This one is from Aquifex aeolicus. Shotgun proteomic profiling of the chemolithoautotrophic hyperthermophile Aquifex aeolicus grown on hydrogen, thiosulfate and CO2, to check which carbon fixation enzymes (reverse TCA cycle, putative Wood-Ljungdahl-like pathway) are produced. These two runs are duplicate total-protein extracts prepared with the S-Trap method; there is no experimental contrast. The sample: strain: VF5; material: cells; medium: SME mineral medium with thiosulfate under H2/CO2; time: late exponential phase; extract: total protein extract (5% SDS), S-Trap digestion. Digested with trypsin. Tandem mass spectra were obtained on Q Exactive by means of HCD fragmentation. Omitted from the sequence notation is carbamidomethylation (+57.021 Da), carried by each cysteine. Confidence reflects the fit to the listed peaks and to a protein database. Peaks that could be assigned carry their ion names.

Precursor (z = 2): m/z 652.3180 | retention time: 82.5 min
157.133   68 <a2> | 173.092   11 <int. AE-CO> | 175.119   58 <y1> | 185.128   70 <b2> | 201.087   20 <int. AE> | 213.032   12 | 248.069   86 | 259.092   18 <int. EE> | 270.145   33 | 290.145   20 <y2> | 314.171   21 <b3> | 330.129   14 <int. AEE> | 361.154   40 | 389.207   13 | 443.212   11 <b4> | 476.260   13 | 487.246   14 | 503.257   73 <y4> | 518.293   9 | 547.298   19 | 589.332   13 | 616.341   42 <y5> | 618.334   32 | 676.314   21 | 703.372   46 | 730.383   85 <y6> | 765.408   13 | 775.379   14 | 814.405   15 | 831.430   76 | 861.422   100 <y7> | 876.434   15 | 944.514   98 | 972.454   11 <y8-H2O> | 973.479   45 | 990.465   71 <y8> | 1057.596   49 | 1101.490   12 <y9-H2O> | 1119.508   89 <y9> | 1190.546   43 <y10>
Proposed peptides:
1. LAEEMNINVDR - 99%
Modified residues: none; Formula: C53H90N16O20S; Calculated mass: 1302.6238 Da; Mass error: -1.8 ppm; Bond coverage: 9 of 10; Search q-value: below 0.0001; Protein match: DUF507 family protein (aq_1752, O67633); Protein positions: 85-95; Measured neutral mass: 1302.621 Da; Order taken from the database: N8-V9